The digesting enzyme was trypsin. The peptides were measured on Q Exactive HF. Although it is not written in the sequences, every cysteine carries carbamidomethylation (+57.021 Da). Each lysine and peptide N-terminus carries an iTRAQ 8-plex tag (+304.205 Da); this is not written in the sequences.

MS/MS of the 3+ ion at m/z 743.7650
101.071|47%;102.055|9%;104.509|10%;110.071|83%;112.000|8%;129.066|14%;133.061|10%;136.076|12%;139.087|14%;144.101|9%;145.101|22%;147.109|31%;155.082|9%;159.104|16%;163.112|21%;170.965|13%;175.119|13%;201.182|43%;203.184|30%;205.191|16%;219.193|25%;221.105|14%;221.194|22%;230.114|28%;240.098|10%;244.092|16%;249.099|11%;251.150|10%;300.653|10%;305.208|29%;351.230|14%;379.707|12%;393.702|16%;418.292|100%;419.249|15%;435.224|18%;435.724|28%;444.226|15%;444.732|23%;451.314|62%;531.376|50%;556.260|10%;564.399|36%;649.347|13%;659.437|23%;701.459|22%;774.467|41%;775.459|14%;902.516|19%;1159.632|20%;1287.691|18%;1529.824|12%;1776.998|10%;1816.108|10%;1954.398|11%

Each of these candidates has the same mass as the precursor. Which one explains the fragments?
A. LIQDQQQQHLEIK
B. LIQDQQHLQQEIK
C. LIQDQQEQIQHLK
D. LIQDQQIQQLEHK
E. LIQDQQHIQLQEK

C fits best. Series b and y, matched ions: 7 for A, 7 for B, 11 for C, 6 for D and 6 for E.

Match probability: 0.99
Assignments: 101.071 = imm(Q), 102.055 = imm(E), 110.071 = imm(H), 244.092 = int(QD), 251.150 = int(HL), 351.230 = y3^2, 418.292 = b1, 451.314 = y1, 531.376 = b2, 564.399 = y2, 659.437 = b3, 701.459 = y3, 774.467 = b4, 902.516 = b5, 1159.632 = b7, 1287.691 = b8